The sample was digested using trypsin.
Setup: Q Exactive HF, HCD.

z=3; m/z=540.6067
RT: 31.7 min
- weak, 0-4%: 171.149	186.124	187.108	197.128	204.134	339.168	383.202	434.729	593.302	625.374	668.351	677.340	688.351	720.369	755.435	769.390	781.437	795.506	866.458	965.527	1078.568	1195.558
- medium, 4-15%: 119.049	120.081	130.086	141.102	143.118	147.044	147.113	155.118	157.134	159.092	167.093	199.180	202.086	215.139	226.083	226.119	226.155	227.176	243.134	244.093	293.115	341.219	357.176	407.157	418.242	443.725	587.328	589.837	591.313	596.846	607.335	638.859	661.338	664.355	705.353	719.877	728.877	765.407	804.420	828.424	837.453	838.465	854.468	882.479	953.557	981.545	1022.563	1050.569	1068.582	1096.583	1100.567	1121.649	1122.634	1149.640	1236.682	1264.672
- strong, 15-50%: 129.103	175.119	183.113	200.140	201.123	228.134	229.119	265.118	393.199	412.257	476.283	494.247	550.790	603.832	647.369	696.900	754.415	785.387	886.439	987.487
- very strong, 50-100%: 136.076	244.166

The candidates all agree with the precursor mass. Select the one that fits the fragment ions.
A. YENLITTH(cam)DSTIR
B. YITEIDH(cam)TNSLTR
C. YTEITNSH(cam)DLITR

A. b and y ions matched in the spectrum: 16 for A, 3 for B and 3 for C.

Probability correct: 0.90
Explained peaks: imm. Y at 136.076, y1 at 175.119, y3-18^2 at 186.124, a2 at 265.118, b2 at 293.115, int ENL-18 at 339.168, int NLI at 341.219, int ENL at 357.176, y6^2 at 393.199, b3 at 407.157, y7^2 at 443.725, y4 at 476.283, y8^2 at 494.247, y9^2 at 550.790, y5 at 591.313, y10^2 at 607.335, y11^2 at 664.355, y12-18^2 at 719.877, y12-17^2 at 720.369, y12^2 at 728.877, y6 at 785.387, y7 at 886.439, y8 at 987.487, y9 at 1100.567